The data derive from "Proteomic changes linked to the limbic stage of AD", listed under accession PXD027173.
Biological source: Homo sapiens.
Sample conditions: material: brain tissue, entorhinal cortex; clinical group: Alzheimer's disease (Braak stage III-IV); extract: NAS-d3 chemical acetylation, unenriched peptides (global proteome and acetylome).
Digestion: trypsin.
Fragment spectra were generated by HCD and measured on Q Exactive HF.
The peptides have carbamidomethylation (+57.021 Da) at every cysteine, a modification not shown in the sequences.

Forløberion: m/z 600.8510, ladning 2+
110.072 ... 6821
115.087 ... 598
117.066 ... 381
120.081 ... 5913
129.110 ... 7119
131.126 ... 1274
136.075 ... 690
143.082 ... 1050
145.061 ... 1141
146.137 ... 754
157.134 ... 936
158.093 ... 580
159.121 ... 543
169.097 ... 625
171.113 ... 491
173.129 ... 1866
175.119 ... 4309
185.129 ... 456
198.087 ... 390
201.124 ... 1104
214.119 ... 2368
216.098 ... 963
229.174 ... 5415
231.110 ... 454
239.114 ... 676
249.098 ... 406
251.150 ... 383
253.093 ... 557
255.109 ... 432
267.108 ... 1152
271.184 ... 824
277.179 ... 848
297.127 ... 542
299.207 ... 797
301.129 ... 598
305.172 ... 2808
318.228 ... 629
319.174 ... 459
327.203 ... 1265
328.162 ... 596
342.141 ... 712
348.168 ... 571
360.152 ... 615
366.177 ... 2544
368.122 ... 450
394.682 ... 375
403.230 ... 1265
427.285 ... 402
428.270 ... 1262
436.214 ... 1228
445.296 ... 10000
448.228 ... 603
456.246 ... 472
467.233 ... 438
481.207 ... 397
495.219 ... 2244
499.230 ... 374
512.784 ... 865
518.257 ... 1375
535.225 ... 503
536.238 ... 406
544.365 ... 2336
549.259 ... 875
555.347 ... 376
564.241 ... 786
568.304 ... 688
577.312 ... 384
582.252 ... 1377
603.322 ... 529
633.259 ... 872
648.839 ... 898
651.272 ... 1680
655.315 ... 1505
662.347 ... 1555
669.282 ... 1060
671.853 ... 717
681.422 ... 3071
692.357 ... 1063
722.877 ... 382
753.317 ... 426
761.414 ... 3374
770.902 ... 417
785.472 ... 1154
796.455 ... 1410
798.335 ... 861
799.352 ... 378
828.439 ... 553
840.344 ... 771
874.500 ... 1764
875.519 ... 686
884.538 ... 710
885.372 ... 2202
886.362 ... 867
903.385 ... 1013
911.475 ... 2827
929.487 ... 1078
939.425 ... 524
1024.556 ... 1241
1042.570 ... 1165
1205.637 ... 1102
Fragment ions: y1 at 175.119; y3 at 319.174; y5 at 549.259; y6 at 662.347; y7 at 761.414; y8 at 874.500; b2 at 143.082; b3 at 214.119; b4 at 327.203; y1-NH3 at 158.093; a2 at 115.087; a4 at 299.207
Rank 1: AAALIVLTESGR
Probability: 0.90
PTMs: none | Molecular formula: C52H93N15O17 | Mass error: +0.1 ppm | Matched intensity: 15% | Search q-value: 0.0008 | Protein: Isoform M1 of Pyruvate kinase PKM (PKM, P14618-2) | Species: Homo sapiens | Specificity: one end was not made by the enzyme | Order not fixed by the main ion series: T8-E9, S10-G11